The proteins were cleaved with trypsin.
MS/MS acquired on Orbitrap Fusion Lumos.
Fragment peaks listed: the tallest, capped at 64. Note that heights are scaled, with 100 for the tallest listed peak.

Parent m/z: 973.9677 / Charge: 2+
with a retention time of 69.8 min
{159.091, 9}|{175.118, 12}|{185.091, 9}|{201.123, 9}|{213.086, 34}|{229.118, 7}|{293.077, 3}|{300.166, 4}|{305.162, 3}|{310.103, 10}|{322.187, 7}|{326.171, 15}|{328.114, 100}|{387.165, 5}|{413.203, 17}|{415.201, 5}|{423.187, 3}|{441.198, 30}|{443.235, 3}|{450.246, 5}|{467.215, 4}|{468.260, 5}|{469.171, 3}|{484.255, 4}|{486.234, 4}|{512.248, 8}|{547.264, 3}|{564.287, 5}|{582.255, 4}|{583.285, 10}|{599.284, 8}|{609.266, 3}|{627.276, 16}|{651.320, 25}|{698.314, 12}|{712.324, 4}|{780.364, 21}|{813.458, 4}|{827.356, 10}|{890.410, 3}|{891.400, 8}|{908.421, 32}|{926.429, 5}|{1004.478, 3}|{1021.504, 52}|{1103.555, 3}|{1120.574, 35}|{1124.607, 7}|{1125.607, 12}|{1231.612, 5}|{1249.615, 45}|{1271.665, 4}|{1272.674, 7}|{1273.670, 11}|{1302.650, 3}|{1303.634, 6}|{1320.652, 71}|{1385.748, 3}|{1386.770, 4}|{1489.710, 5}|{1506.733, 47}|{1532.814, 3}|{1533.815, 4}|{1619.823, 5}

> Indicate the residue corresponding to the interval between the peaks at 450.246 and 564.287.
Spacing 114.041 -> asparagine (N), residue mass 114.043.

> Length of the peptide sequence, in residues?
16 residues.

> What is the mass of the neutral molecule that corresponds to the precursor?
The expression (m/z − 1.00728) × 2 evaluates to 1945.921 Da.

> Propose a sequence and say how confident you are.
1. DPDLWAEVLQESNQFR (99%)

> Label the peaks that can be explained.
m/z 159.091: imm W
m/z 175.118: y1
m/z 185.091: a2
m/z 201.123: internal-DL-CO
m/z 213.086: b2
m/z 229.118: internal-DL
m/z 305.162: y2-NH3
m/z 310.103: b3-H2O
m/z 322.187: y2
m/z 326.171: internal-PDL
m/z 328.114: b3
m/z 387.165: internal-WAE
m/z 413.203: a4
m/z 423.187: b4-H2O
m/z 441.198: b4
m/z 450.246: y3
m/z 486.234: internal-DLWA
m/z 512.248: internal-PDLW
m/z 547.264: y4-NH3
m/z 564.287: y4
m/z 583.285: internal-PDLWA
m/z 599.284: a5
m/z 609.266: b5-H2O
m/z 627.276: b5
m/z 651.320: y5
m/z 698.314: b6
m/z 712.324: internal-PDLWAE
m/z 780.364: y6
m/z 827.356: b7
m/z 890.410: y7-H2O
m/z 891.400: y7-NH3
m/z 908.421: y7
m/z 926.429: b8
m/z 1004.478: y8-NH3
m/z 1021.504: y8
m/z 1103.555: y9-NH3
m/z 1120.574: y9
m/z 1231.612: y10-H2O
m/z 1249.615: y10
m/z 1302.650: y11-H2O
m/z 1303.634: y11-NH3
m/z 1320.652: y11
m/z 1489.710: y12-NH3
m/z 1506.733: y12
m/z 1619.823: y13